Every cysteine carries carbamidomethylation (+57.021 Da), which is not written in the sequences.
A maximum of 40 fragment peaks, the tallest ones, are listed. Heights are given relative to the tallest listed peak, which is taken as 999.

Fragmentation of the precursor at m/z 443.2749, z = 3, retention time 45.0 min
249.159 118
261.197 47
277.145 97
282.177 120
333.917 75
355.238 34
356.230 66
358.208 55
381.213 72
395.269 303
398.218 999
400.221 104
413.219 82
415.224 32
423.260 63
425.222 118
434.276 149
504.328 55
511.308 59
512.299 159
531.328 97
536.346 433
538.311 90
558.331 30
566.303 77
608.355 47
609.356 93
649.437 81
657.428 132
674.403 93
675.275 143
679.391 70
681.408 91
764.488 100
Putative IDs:
* LFHIPALLYLK	near certain
Modified residues: none; Error: -2.6 ppm; Share of listed intensity explained: 41%; Cleavages seen: 6 of 10; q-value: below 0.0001; From protein: Cyclic di-GMP effector protein PopA (popA, A0A0H3C8I4); Location: 221-231; Protein's organism: Caulobacter vibrioides; Neutral mass: 1326.803 Da
Annotation: {"b3": 398.218, "y3": 423.260, "b4": 511.308, "y4": 536.346, "internal PALLY": 558.331, "b5": 608.355, "y5": 649.437, "b6": 679.391}

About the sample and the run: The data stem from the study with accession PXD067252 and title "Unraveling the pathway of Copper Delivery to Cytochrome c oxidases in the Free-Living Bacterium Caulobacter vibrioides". Species: Caulobacter vibrioides NA1000. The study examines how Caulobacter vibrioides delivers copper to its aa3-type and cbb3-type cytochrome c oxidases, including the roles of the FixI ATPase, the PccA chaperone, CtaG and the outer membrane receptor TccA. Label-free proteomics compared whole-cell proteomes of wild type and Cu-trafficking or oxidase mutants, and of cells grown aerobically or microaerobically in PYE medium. Recorded for this sample: strain: NA1000; material: whole cells. Protein cleavage by trypsin. Measurements were performed with timsTOF Pro as the instrument.